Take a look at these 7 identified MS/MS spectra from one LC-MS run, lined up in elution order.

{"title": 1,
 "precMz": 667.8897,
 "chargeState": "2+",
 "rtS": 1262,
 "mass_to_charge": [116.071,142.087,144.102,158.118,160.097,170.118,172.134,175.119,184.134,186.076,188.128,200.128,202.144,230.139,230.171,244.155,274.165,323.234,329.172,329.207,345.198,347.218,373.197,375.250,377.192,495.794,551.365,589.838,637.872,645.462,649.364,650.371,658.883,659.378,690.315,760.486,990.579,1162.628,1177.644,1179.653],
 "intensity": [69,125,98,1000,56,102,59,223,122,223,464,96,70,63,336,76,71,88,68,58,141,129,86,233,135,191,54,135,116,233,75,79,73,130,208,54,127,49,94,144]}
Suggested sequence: (+229.16)-DTEDK(+229.16)LR
Estimated confidence: highly likely, 90%
Monoisotopic mass: 1333.7607 Da
Mass error: +3.1 ppm
Cleavages seen: 4 of 6
Source protein: E3 ubiquitin-protein ligase RNF123 (Rnf123, Q5XPI3)
What each peak is:
175.119,y1
230.171,intact tag
345.198,b1
495.794,y6++
645.462,y3
658.883,p-H2O++
659.378,p-NH3++
690.315,b4
760.486,y4
990.579,y6

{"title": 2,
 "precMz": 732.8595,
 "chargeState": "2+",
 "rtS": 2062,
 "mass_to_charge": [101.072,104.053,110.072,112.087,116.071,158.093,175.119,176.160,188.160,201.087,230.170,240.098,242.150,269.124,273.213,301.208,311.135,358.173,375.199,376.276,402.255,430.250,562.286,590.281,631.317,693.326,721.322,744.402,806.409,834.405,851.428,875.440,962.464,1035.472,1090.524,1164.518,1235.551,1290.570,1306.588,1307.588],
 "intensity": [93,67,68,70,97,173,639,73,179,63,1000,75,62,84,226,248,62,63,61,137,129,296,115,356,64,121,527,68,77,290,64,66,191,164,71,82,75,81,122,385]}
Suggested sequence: (+229.16)-AEC(+57.02)MLQQAER
Estimated confidence: almost certain, 99%
Monoisotopic mass: 1463.7064 Da
Mass error: -1.3 ppm
Cleavages seen: 8 of 9
Source protein: Plastin-2 (Lcp1, Q61233)
What each peak is:
101.072,imm(Q)
104.053,imm(M)
112.087,imm(R-NH3)
158.093,y1-NH3
175.119,y1
201.087,internal-AE
230.170,intact tag
242.150,internal-LQ
273.213,a1
301.208,b1
358.173,y3-NH3
375.199,y3
402.255,a2
430.250,b2
562.286,a3
590.281,b3
631.317,y5
693.326,a4
721.322,b4
744.402,y6
806.409,a5
834.405,b5
875.440,y7
962.464,b6
1035.472,y8
1090.524,b7
1164.518,y9

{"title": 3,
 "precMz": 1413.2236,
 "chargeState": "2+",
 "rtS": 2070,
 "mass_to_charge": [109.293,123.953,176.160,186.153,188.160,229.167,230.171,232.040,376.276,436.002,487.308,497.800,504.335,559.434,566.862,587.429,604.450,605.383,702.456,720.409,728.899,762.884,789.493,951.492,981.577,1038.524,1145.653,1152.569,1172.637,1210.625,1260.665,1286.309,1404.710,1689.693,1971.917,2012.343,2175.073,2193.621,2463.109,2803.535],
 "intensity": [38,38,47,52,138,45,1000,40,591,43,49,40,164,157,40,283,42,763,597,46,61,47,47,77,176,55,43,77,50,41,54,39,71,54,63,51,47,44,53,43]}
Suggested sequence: (+229.16)-K(+229.16)DSGYYSLTAENSSGSDTQK(+229.16)
Estimated confidence: almost certain, 99%
Monoisotopic mass: 2824.4335 Da
Mass error: -0.3 ppm
Cleavages seen: 11 of 19
Source protein: Titin (Ttn, A2ASS6)
What each peak is:
230.171,intact tag
376.276,y1
487.308,y2-NH3
504.335,y2
559.434,a1
587.429,b1
605.383,y3
702.456,b2
720.409,y4
789.493,b3
951.492,y7
1038.524,y8
1152.569,y9
1172.637,b6
1404.710,p-NH3++

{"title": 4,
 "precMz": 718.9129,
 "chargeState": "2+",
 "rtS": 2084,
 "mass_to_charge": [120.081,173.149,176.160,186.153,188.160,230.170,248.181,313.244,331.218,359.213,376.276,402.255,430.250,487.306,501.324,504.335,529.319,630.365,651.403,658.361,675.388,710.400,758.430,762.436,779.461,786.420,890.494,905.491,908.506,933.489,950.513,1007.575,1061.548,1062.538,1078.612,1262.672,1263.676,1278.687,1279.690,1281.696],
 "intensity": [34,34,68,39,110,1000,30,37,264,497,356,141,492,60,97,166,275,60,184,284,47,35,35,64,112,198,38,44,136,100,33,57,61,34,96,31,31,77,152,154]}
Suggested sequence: (+229.16)-EAVEQFQK(+229.16)
Estimated confidence: almost certain, 99%
Monoisotopic mass: 1435.8077 Da
Mass error: +2.5 ppm
Cleavages seen: 7 of 7
Source protein: Apolipoprotein A-IV (Apoa4, P06728)
What each peak is:
120.081,imm(F)
230.170,intact tag
331.218,a1
359.213,b1
376.276,y1
402.255,a2
430.250,b2
487.306,y2-NH3
501.324,a3
504.335,y2
529.319,b3
630.365,a4
651.403,y3
658.361,b4
710.400,p-NH3++
758.430,a5
762.436,y4-NH3
779.461,y4
786.420,b5
890.494,y5-H2O
905.491,a6
908.506,y5
933.489,b6
1007.575,y6
1061.548,b7
1078.612,y7

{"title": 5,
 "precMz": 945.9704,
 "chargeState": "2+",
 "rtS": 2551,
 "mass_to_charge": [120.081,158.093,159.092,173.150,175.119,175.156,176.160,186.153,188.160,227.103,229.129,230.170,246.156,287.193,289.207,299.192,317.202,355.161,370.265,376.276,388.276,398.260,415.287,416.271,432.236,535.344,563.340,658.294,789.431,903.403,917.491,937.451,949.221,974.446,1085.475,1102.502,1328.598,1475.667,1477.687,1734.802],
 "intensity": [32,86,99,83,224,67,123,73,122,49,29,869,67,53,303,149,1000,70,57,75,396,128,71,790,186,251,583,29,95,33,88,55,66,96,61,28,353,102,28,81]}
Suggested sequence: (+229.16)-SVFPEQANNNEWAR
Estimated confidence: almost certain, 99%
Monoisotopic mass: 1889.9223 Da
Mass error: +2.1 ppm
Cleavages seen: 9 of 13
Source protein: 26S proteasome non-ATPase regulatory subunit 3 (Psmd3, P14685)
What each peak is:
120.081,imm(F)
158.093,y1-NH3
159.092,imm(W)
175.119,y1
227.103,internal-PE
229.129,y2-NH3
230.170,intact tag
246.156,y2
289.207,a1
317.202,b1
355.161,internal-PEQ
388.276,a2
398.260,b2-H2O
416.271,b2
432.236,y3
535.344,a3
563.340,b3
658.294,y5-NH3
789.431,b5
903.403,y7
917.491,b6
937.451,p-NH3++
974.446,y8
1085.475,y9-NH3
1102.502,y9
1328.598,y11
1475.667,y12

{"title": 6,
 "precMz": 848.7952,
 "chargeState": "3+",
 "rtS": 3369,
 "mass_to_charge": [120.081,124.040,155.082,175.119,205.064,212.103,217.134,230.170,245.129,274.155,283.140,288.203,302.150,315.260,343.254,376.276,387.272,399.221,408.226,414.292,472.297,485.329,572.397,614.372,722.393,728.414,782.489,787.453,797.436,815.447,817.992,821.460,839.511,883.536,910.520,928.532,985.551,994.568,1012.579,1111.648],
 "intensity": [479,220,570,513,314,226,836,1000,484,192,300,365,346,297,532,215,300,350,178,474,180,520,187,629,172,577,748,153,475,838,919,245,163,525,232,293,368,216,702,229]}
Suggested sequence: (+229.16)-IAAENSIGM(+15.99)GPFVETPNALVIR
Estimated confidence: almost certain, 99%
Monoisotopic mass: 2543.3620 Da
Mass error: +0.7 ppm
Cleavages seen: 15 of 21
Source protein: Titin (Ttn, A2ASS6)
What each peak is:
120.081,imm(F)
155.082,internal-GP
175.119,y1
205.064,internal-GM(+15.99)
212.103,internal-PN
217.134,internal-PF-CO
230.170,intact tag
245.129,internal-PF
283.140,internal-PNA
288.203,y2
302.150,internal-GPF
315.260,a1
343.254,b1
387.272,y3
414.292,b2
485.329,b3
614.372,b4
728.414,b5
782.489,y7
787.453,a6
797.436,b6-H2O
815.447,b6
883.536,y8
910.520,b7-H2O
928.532,b7
985.551,b8
994.568,y9-H2O
1012.579,y9
1111.648,y10

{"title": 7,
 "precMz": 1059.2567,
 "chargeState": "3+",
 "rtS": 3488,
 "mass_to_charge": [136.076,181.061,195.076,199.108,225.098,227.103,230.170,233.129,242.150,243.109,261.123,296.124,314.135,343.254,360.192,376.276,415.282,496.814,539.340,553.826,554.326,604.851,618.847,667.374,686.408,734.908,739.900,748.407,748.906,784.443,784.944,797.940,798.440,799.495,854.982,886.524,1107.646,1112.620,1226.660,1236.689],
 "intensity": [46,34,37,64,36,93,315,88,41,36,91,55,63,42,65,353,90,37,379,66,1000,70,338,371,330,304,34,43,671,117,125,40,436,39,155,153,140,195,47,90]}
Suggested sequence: (+229.16)-LK(+229.16)EYDEPYVLLQNPESLFYK(+229.16)
Estimated confidence: almost certain, 99%
Monoisotopic mass: 3174.7461 Da
Mass error: +0.7 ppm
Cleavages seen: 16 of 19
Source protein: ATP-binding cassette sub-family C member 4 (Abcc4, E9Q236)
What each peak is:
136.076,imm(Y)
199.108,internal-EP-CO
227.103,internal-EP
230.170,intact tag
233.129,internal-PY-CO
242.150,internal-LQ
243.109,internal-QN
261.123,internal-PY
296.124,internal-PES-H2O
314.135,internal-PES
343.254,b1
360.192,internal-PYV
376.276,y1
415.282,b3++
496.814,b4++
539.340,y2
554.326,b5++
618.847,b6++
667.374,b7++
686.408,y3
739.900,b8-H2O++
748.906,b8++
798.440,b9++
799.495,y4
854.982,b10++
886.524,y5
1107.646,b5
1112.620,y7
1226.660,y8
1236.689,b6

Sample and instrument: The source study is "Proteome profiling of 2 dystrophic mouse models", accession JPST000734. Biological source: Mus musculus. Sample conditions: strain: C57BL/6 background; material: tibialis anterior muscle; health: mixed: healthy and Duchenne muscular dystrophy models; time: 16 weeks of age; multiplexed genotypes: wild type, mdx, mdx52 (3 mice each); fraction: IEF fraction 48. Protein cleavage by trypsin. Which instrument and fragmentation? Q Exactive and HCD.